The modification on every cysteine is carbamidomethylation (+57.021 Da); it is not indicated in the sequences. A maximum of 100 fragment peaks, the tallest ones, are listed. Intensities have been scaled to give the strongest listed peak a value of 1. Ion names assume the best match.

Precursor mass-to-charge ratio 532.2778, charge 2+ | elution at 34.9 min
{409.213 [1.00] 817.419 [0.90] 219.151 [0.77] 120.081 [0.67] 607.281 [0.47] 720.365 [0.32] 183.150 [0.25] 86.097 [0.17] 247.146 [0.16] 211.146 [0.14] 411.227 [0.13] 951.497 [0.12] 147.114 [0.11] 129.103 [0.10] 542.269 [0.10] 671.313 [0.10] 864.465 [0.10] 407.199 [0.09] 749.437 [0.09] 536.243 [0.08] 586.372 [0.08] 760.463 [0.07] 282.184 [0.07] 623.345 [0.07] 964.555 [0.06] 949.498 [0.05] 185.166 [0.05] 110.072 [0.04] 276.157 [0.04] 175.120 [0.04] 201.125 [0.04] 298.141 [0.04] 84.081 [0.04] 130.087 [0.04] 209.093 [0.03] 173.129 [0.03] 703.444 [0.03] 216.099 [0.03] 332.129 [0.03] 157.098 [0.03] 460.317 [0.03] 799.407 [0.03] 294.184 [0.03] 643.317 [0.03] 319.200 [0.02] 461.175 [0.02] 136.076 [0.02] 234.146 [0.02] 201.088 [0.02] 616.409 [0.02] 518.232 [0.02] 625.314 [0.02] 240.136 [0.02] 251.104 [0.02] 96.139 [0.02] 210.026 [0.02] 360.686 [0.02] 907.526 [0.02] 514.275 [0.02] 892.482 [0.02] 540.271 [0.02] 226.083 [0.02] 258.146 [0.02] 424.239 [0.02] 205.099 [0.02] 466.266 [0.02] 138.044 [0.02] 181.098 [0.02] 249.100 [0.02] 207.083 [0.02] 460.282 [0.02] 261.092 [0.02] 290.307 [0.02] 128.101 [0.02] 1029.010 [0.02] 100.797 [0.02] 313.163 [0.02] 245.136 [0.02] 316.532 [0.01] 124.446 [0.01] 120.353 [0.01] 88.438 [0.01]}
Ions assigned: {"y1": 147.114, "y2": 276.157, "y3": 407.199, "y4": 536.243, "y5": 607.281, "y6": 720.365, "y6^2": 360.686, "y7": 817.419, "y7^2": 409.213, "b2": 247.146, "y1-18": 129.103, "y1-17": 130.087, "y2-18": 258.146, "y4-18": 518.232, "y7-18": 799.407, "a2": 219.151, "int. PL-28": 183.150, "int. AE": 201.088, "int. PL": 211.146, "int. EM": 261.092, "int. PLA": 282.184, "int. AEM": 332.129, "int. PLAE": 411.227, "int. AEME": 461.175, "int. PLAEM": 542.269, "int. PLAEME": 671.313, "imm K-17": 84.081, "imm L/I": 86.097, "imm F": 120.081}
Matches:
#1 FVPLAEMEK (confidence 0.99)
Mods: none; Molecular formula: C49H78N10O14S; Calculated monoisotopic mass: 1062.5420 Da; Error: -0.9 ppm; Explained intensity: 78%; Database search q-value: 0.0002; Residues whose order the peaks leave open: F1-V2

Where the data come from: Species of origin: Prevotella intermedia ATCC 25611 = DSM 20706. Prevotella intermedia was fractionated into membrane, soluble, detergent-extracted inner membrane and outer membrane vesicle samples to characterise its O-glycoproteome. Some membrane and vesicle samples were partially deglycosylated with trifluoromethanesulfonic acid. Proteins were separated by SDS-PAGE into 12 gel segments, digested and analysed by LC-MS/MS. Sample conditions: strain: ATCC 25611. For digestion, trypsin was used. Spectra from Orbitrap Fusion Lumos.